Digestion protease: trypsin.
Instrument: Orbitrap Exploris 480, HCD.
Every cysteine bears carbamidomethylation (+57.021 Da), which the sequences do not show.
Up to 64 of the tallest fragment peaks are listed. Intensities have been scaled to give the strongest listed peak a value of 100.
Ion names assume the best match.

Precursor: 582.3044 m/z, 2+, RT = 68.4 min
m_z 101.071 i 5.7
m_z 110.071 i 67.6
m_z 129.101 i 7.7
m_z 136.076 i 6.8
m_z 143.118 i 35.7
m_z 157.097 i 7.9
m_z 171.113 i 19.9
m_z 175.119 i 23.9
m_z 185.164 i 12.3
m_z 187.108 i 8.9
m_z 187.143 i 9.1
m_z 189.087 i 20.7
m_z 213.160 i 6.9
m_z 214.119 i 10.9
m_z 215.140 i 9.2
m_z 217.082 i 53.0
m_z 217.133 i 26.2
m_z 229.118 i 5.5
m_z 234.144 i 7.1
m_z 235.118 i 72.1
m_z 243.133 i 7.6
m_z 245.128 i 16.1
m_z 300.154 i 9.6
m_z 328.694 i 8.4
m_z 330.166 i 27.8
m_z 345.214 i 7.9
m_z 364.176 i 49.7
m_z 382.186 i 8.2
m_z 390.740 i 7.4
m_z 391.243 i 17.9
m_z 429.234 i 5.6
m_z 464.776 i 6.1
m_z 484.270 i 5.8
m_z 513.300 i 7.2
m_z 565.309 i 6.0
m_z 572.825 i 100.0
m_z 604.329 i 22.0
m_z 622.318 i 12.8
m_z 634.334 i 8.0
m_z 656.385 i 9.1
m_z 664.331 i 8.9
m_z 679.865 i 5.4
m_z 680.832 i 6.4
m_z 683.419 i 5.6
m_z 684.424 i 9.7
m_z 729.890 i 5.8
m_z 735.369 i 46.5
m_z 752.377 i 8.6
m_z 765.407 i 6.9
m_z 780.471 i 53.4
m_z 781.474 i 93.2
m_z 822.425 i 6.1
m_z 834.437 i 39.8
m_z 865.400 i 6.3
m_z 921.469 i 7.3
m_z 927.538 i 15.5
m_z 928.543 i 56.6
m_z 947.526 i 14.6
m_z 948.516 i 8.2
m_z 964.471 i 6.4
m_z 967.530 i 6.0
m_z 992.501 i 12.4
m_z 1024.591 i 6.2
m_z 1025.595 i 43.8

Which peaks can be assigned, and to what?
234.144: y2 | 604.329: y6 | 735.369: y7 | 834.437: y8 | 947.526: y9 | 217.082: b2 | 330.166: b3 | 429.234: b4 | 129.101: y1-H2O | 189.087: a2

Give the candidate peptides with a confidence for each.
SEIVMGEALSK (99%)
Likely co-fragmented peptide: AVASAVFGDPTK, 2+, precursor 581.81. Ions: 171.113: b2 | 345.214: y3 | 664.331: y6 | 921.469: y9 | 992.501: y10